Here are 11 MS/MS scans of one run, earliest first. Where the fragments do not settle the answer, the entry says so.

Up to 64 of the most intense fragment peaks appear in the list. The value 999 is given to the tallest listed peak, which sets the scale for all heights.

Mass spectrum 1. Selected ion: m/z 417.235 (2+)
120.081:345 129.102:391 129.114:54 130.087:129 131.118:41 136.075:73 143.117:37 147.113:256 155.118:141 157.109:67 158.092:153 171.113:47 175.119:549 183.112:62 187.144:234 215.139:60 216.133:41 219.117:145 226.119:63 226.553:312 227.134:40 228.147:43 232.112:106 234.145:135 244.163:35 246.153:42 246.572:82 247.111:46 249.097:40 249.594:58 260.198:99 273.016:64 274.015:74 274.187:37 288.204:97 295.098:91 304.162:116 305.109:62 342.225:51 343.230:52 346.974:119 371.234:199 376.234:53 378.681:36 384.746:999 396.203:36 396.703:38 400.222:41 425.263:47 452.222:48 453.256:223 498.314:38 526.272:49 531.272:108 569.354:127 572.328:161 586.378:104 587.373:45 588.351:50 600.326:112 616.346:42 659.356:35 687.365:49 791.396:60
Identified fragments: y1 (147.113) | y2 (234.145) | b2 (228.147) | b4 (453.256) | b4^2+ (227.134) | b5 (600.326) | b6 (687.365) | y1-18 (129.102) | y1-17 (130.087) | y2-18 (216.133) | y6-18 (659.356) | a1 (129.114) | a4 (425.263) | a5 (572.328) | immonium F (120.081)
Call: RAPQFSK - doubtful

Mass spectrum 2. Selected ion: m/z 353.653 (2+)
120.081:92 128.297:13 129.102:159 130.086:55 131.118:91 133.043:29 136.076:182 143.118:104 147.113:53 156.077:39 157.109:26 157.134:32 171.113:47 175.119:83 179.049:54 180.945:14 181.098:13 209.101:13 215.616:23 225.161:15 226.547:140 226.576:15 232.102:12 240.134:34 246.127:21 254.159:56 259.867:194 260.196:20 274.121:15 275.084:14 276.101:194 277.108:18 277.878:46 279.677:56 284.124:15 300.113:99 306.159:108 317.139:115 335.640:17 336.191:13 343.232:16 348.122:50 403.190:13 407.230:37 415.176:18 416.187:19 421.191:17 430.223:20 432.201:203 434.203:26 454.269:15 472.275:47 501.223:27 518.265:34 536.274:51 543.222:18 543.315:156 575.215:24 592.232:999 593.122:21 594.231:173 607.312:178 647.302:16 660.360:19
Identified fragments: -
Call: unknown

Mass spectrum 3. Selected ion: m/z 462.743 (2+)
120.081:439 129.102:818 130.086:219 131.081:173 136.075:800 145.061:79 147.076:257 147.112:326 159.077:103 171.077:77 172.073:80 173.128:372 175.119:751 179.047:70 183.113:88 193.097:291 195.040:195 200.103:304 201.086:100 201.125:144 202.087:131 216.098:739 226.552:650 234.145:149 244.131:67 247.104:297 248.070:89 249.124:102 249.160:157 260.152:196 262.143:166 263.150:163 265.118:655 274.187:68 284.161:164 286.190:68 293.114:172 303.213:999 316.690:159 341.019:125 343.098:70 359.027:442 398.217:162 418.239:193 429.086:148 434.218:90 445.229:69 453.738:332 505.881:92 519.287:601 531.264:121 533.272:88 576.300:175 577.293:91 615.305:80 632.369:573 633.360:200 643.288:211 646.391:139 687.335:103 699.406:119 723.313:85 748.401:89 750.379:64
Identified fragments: y1 (175.119) | y2 (303.213) | y3 (418.239) | y4 (519.287) | y4^2+ (260.152) | y5 (632.369) | y5^2+ (316.690) | y6^2+ (398.217) | b2 (293.114) | b6 (750.379) | y2-17 (286.190) | a2 (265.118) | precursor-18^2+ (453.738) | immonium Y (136.075)
Call: EYLTDKR - fairly confident
Source protein: 50S ribosomal protein L7ae family protein (CBS1_01525, A0ABX5QQB9)

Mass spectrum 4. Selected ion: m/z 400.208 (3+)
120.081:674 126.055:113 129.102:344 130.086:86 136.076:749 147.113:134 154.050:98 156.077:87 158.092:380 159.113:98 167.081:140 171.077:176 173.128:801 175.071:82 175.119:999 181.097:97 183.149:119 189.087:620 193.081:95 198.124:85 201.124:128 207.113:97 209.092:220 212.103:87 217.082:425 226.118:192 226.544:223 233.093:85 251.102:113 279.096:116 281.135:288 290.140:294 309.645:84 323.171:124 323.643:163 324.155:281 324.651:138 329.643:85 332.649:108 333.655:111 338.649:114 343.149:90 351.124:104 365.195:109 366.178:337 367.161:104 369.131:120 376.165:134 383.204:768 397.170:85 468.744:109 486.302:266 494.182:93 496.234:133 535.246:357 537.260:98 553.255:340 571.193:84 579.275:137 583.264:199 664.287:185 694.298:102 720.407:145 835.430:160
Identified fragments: y1 (147.113) | y4 (486.302) | y6 (720.407) | y7 (835.430) | b2 (201.124) | y1-18 (129.102) | y1-17 (130.086) | a2 (173.128) | immonium F (120.081) | immonium Y (136.076)
Call: SLYDSFPNKK - leaning

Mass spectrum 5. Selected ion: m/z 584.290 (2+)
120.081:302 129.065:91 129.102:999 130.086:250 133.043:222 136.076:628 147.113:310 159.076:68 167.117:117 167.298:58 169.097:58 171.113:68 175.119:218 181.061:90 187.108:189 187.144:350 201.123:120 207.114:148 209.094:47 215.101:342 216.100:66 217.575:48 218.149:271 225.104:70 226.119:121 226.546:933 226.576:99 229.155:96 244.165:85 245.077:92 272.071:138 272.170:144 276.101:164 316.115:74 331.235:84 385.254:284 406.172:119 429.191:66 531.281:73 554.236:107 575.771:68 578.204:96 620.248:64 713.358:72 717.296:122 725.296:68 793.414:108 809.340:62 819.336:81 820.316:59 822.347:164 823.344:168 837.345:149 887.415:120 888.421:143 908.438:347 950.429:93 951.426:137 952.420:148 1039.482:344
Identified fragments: y1 (147.113) | y2 (218.149) | y3 (331.235) | y7 (793.414) | y8 (908.438) | y9 (1039.482) | b7 (837.345) | b8 (950.429) | y1-18 (129.102) | y1-17 (130.086) | y2-17 (201.123) | b7-18 (819.336) | b7-17 (820.316) | precursor-17^2+ (575.771) | int. DEA (316.115) | immonium F (120.081)
Call: KMDFDEALAK - fairly confident
Source protein: Phospho-sugar mutase (CBS1_03985, A0ABX5QRM6)

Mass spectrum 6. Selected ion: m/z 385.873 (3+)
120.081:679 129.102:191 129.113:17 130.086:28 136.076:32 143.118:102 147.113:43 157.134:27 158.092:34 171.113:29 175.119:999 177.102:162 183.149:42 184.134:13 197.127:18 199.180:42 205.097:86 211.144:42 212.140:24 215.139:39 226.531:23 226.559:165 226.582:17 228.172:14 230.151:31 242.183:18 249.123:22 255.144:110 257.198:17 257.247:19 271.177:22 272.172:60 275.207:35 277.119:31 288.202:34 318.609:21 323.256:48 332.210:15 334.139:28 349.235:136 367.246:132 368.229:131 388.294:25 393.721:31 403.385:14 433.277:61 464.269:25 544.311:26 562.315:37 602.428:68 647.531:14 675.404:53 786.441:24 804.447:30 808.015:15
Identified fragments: y1 (147.113) | y2 (275.207) | y4 (433.277) | y5 (562.315) | y6 (675.404) | y7 (804.447) | b2 (205.097) | y1-18 (129.102) | y1-17 (130.086) | y2-18 (257.198) | y5-18 (544.311) | y7-18 (786.441) | y7-18^2+ (393.721) | a2 (177.102) | int. GFE (334.139) | immonium F (120.081)
Call: FGFELEGTKK - confident
Source protein: N-acetyltransferase (CBS1_00910, A0ABX5QQ64)

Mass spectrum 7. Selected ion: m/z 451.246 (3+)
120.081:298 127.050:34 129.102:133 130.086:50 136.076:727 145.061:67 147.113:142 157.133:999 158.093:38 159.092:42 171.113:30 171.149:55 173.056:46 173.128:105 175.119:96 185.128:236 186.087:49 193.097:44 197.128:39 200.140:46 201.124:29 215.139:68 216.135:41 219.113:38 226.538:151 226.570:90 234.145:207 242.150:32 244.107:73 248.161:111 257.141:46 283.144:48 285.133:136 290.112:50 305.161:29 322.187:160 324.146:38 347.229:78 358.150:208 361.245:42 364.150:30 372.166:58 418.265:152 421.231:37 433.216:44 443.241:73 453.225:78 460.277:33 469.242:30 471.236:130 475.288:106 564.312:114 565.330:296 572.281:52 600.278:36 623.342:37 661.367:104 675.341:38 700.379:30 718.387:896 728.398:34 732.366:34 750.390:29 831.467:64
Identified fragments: y1 (147.113) | y4 (460.277) | y5 (623.342) | b4 (469.242) | y1-18 (129.102) | y1-17 (130.086) | y4-17 (443.241) | b3-18 (322.187) | b5-18 (564.312) | int. YEA (364.150) | immonium F (120.081) | immonium Y (136.076)
Call: KNPEIFYEALK - tentative
Looks chimeric with: DGYFALSK (2+), giving b2 (173.056) | y2 (234.145) | y3 (347.229) | y4 (418.265) | y5 (565.330) | y6 (728.398)

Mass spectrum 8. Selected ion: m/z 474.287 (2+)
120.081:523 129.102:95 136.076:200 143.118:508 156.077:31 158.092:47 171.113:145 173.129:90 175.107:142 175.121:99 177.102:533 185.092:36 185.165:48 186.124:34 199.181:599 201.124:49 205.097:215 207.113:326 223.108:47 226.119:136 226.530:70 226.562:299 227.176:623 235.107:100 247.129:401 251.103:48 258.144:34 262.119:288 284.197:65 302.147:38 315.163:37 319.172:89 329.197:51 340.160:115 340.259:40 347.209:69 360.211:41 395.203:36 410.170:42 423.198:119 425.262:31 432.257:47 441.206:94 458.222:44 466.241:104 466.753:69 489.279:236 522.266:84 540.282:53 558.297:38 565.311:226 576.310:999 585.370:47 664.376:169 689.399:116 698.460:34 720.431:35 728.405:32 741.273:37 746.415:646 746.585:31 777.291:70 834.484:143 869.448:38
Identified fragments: y1 (175.121) | y4 (565.311) | y7 (834.484) | b2 (171.113) | y1-17 (158.092) | a2 (143.118) | immonium Y (136.076)
Call: LGVLYNIR - doubtful; LGLVYNIR - doubtful
The order of two neighbouring residues is in doubt.

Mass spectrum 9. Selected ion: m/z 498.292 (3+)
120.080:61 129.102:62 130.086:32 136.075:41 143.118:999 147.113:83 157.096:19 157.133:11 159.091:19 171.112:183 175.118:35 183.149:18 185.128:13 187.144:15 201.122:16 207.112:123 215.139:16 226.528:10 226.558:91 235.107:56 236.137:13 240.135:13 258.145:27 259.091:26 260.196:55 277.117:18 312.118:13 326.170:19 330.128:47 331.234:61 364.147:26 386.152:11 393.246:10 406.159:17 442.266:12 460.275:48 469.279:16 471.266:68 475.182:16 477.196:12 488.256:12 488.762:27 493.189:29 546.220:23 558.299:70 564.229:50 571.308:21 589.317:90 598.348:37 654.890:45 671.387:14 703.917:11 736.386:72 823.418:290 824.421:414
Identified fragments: y1 (175.118) | y9^2+ (598.348) | y10^2+ (654.890) | y11^3+ (469.279) | b8^2+ (488.762) | a2 (157.096) | immonium F (120.080)
Call: SPIFRVFETIKR - tentative

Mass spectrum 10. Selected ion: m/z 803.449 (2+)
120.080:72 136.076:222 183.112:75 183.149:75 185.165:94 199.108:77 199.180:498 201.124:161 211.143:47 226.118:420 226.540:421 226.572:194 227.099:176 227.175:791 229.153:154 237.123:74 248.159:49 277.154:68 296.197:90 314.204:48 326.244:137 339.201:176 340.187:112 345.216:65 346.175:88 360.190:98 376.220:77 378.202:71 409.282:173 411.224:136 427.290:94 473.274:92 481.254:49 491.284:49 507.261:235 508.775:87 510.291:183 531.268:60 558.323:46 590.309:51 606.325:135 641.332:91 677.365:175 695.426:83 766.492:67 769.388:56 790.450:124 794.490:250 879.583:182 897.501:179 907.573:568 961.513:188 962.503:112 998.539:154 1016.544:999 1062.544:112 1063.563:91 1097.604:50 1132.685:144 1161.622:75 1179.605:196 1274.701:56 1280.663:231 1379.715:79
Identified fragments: y2 (248.159) | y3 (376.220) | y4 (507.261) | y5 (606.325) | y6 (677.365) | y7 (790.450) | y9 (1016.544) | y9^2+ (508.775) | y10 (1179.605) | y10^2+ (590.309) | y11 (1280.663) | y12 (1379.715) | b2 (227.175) | b3 (326.244) | b4 (427.290) | y9-18 (998.539) | b4-18 (409.282) | a2 (199.180) | int. VT-18 (183.112) | int. VT (201.124) | int. LVT-18 (296.197) | int. LVT (314.204) | int. PEI (340.187) | int. PEIA (411.224) | int. PEIAV (510.291) | int. PEIAVM (641.332) | immonium Y (136.076)
Call: LLVTYPEIAVMQTK - confident
Source protein: Pyruvate, phosphate dikinase (CBS1_01605, A0ABX5QQD2)
Looks chimeric with: IGTRAPVVLPQIVTPELTNM[Oxidation]LK (3+), giving b8 (794.490) | b9 (907.573) | y9 (1062.544) | b11 (1132.685) | y10 (1161.622) | y11 (1274.701)

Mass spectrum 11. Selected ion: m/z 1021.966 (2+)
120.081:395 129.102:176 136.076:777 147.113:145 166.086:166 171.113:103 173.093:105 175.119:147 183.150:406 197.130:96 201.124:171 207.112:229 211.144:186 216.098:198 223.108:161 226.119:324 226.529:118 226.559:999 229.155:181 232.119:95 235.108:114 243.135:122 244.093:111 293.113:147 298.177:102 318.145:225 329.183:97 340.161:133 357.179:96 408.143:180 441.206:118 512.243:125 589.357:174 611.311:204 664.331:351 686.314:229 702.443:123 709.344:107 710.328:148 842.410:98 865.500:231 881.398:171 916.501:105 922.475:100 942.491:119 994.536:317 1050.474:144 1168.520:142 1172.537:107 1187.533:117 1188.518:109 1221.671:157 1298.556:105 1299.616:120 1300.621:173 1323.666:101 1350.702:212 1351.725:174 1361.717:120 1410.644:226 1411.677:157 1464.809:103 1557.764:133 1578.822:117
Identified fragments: y1 (175.119) | y6 (709.344) | y8 (881.398) | y10 (1168.520) | y12 (1410.644) | immonium F (120.081) | immonium Y (136.076)
Call: GDVDFVLETWGDGYGAWR - tentative
Looks chimeric with: ATYEDLENLEYLSEIIK (2+), giving y1 (147.113) | b2 (173.093) | y5 (589.357) | y6 (702.443) | y7 (865.500) | y10 (1221.671) | y13 (1578.822)

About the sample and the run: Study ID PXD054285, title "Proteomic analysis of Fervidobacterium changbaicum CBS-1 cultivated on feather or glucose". The sample was taken from Fervidobacterium changbaicum. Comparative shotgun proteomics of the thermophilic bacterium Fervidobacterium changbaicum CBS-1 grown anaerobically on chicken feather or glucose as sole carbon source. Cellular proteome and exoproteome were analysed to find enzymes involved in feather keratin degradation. Recorded for this sample: strain: CBS-1; genome: CP026721. Proteolysis: trypsin. Mass spectrometer used: Orbitrap Exploris 480.